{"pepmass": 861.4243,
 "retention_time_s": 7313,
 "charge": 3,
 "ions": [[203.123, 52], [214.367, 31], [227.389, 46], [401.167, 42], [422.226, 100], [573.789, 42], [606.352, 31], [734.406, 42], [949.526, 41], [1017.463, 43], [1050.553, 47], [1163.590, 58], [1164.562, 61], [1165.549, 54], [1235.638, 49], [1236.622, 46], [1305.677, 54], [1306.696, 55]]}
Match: M[Oxidation]IDEGVAGVEFIAANTDVQALSSTK
How sure: 0.75
Other possibilities: MVDEGVTGVEFIAANTDVQALSSTK (confidence 0.15)
Another sequence also explains some of the peaks.
Measured neutral mass: 2581.251 Da
Matched peaks, assuming the first:
y4	422.23
y6	606.35
y7	734.41
y11	1163.59
y13	1305.68
b10	1017.46
y11-NH3 2+	573.79
internal DEGV	401.17

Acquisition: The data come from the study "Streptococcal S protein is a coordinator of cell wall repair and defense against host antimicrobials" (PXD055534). This one is from Streptococcus pneumoniae D39. The study examines how the conserved streptococcal S protein (Ess) coordinates cell wall repair and modification in Streptococcus pneumoniae. Proteins interacting with the S protein were identified by GFP-Trap pull-down of a GFP-Ess fusion strain compared with a strain expressing GFP alone as a negative control, followed by LC-MS/MS. Conditions of this sample: strain: D39; material: cell lysate; medium: C+Y medium; time: exponential phase (OD600 0.2); extract: GFP-Trap pull-down. Proteins were digested with trypsin. What were the spectra measured on? Orbitrap Exploris 480.